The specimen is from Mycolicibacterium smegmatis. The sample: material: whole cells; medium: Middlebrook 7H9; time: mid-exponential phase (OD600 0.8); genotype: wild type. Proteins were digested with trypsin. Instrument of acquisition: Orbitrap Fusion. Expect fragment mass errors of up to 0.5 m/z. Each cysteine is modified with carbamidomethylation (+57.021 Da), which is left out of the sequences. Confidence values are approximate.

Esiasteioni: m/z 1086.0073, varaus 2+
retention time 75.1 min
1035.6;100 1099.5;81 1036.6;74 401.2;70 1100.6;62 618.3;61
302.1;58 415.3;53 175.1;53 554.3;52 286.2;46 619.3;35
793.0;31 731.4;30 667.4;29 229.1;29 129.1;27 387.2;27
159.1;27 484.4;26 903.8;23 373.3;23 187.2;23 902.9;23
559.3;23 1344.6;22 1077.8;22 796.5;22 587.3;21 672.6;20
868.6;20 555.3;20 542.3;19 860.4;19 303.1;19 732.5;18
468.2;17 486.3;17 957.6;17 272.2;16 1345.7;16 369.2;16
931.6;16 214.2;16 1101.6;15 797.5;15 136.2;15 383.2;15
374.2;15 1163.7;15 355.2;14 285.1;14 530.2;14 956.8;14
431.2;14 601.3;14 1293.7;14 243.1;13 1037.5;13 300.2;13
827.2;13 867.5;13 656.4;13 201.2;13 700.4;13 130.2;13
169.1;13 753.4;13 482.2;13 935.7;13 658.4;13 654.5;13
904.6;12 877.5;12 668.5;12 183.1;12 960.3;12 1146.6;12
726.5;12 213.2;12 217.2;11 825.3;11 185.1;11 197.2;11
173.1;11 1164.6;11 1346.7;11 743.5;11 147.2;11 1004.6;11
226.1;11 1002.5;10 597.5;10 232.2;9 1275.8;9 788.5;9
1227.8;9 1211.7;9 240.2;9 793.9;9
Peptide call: IDGEVWDEQPAAELPM(+15.99)AQR, 0.99
Molecular formula: C93H143N25O33S | Calculated monoisotopic mass: 2170.0001 Da | Precursor mass error: -0.0 ppm | Share of listed intensity explained: 28% | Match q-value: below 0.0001 | Protein: Urease subunit alpha (ureC, A0QYE0) | Location: 555-573 | Protein's organism: Mycolicibacterium smegmatis
Fragment assignments: {"imm. W": 159.1, "y1": 175.1, "a2": 201.2, "b2": 229.1, "b3": 286.2, "y3": 374.2, "a4": 387.2, "b4": 415.3, "a5": 486.3, "y5-NH3": 601.3, "y5": 618.3, "b6": 700.4, "y6": 731.4, "y6+i": 732.5, "y7": 860.4, "y8": 931.6, "y9": 1002.5, "y10": 1099.5, "y10+i": 1100.6}